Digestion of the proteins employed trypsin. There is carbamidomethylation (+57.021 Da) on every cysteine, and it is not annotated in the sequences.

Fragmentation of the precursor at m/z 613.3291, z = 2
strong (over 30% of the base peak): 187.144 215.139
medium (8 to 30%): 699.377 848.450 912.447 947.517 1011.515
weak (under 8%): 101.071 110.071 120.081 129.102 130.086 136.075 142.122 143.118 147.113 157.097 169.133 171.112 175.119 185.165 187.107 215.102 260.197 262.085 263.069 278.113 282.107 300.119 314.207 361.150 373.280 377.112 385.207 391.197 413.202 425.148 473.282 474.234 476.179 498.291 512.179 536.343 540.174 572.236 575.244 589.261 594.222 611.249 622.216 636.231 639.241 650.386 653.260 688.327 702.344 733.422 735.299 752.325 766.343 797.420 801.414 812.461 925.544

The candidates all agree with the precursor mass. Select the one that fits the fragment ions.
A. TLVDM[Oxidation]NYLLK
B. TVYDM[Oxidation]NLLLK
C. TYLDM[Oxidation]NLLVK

The answer is TLVDM[Oxidation]NYLLK, option A. The number of matched b and y ions is 10 for A, 3 for B and 3 for C.

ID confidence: confident
Interpreted peaks: 129.102 [y1-18], 130.086 [y1-17], 136.075 [immonium Y], 147.113 [y1], 187.107 [int(VD-28)], 187.144 [a2], 215.102 [int(VD)], 215.139 [b2], 260.197 [y2], 262.085 [int(M[Oxidation]N)], 263.069 [int(DM[Oxidation])], 278.113 [int(NY)], 314.207 [b3], 373.280 [y3], 377.112 [int(DM[Oxidation]N)], 391.197 [int(NYL)], 425.148 [int(M[Oxidation]NY)], 476.179 [int(VDM[Oxidation]N)], 536.343 [y4], 540.174 [int(DM[Oxidation]NY)], 650.386 [y5], 733.422 [y6-64], 797.420 [y6], 848.450 [y7-64], 912.447 [y7], 947.517 [y8-64], 1011.515 [y8]